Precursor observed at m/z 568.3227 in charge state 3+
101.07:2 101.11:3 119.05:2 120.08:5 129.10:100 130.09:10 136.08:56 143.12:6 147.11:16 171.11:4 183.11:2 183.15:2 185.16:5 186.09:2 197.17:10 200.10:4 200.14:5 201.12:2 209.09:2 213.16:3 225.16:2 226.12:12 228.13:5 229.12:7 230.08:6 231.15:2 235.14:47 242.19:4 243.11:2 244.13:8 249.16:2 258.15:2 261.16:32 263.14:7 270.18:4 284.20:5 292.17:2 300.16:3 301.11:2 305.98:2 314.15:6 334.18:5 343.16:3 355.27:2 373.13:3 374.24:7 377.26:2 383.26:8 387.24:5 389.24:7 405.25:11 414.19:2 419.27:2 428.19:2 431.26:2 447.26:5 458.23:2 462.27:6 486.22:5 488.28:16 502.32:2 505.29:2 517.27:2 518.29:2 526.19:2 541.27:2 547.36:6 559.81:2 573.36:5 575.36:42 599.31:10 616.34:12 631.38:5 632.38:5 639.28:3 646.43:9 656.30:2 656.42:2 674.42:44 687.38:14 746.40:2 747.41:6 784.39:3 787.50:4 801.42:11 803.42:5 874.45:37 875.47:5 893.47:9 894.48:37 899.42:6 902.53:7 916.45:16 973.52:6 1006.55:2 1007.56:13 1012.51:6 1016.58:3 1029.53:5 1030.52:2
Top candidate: KYIGLVLDNAQNINK
Certainty: 99%
PTMs: none | Formula: C76H127N21O23 | Theoretical neutral mass: 1701.9414 Da | Intensity explained: 65% | Bond coverage: 13 of 14 | Measured neutral mass: 1701.946 Da | Order taken from the database: K1-Y2
Marked peaks: Q immonium at 101.07, a1 at 101.11, y1-H2O at 129.10, y1-NH3 at 130.09, Y immonium at 136.08, int IG-CO at 143.12, y1 at 147.11, int IG at 171.11, int LV-CO at 185.16, int NA at 186.09, int AQ at 200.10, int NI-CO at 200.14, int LD-CO at 201.12, int LV at 213.16, int NI at 228.13, int LD at 229.12, int DN at 230.08, int QN at 243.11, y2-NH3 at 244.13, y2 at 261.16, int GLV at 270.18, int IGL at 284.20, b2 at 292.17, int DNA at 301.11, int NAQ at 314.15, int YIG at 334.18, int LDN at 343.16, y3 at 374.24, a3 at 377.26, int IGLV at 383.26, b3-H2O at 387.24, b3 at 405.25, int YIGL at 447.26, b4 at 462.27, y4 at 488.28, b5 at 575.36, y5-NH3 at 599.31, y5 at 616.34, a6 at 646.43, b6-H2O at 656.42, b6 at 674.42, y6 at 687.38, y7-NH3 at 784.39, y7 at 801.42, y8-NH3 at 899.42, b8 at 902.53, y8 at 916.45, y9-NH3 at 1012.51, b9 at 1016.58, y9 at 1029.53

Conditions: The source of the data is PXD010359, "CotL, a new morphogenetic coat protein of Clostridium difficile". Material from Clostridioides difficile 630 was analysed. Experimental condition: strain: 630; material: spores; extract: total spore proteins, urea 8 M. The proteins had been digested by trypsin. Note that the data were acquired on Q Exactive HF with HCD fragmentation.